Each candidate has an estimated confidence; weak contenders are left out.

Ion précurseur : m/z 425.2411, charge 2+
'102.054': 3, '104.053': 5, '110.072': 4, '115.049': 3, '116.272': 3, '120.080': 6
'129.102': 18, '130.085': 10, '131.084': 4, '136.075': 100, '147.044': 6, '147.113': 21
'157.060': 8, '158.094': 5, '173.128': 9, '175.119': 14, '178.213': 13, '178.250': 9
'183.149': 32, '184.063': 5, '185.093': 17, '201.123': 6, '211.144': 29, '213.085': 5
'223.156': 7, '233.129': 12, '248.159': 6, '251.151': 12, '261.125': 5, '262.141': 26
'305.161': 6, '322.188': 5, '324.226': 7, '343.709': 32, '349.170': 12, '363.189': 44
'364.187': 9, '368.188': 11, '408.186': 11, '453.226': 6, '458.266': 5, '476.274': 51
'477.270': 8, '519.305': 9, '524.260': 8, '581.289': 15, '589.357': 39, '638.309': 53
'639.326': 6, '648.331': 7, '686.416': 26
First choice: YPIITDK
Posterior probability: 0.99
Could also be: nothing close
Modified residues: none
Molecular formula: C40H64N8O12
Monoisotopic mass: 848.4644 Da
Intensity explained: 58%
Cleavages seen: 6 of 6
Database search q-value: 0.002
Measured neutral mass: 848.468 Da
Order taken from the database: none
Annotation: 129.10 y1-H2O, 130.09 y1-NH3, 136.08 immonium Y, 147.11 y1, 183.15 PI-CO internal, 211.14 PI internal, 233.13 a2, 261.13 b2, 262.14 y2, 343.71 y6++, 363.19 y3, 458.27 y4-H2O, 476.27 y4, 589.36 y5, 686.42 y6

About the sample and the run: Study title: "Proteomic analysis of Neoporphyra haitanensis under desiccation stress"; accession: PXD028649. Derived from Pyropia haitanensis. Digestion protease: trypsin. Which instrument and fragmentation? Orbitrap Fusion Lumos and HCD.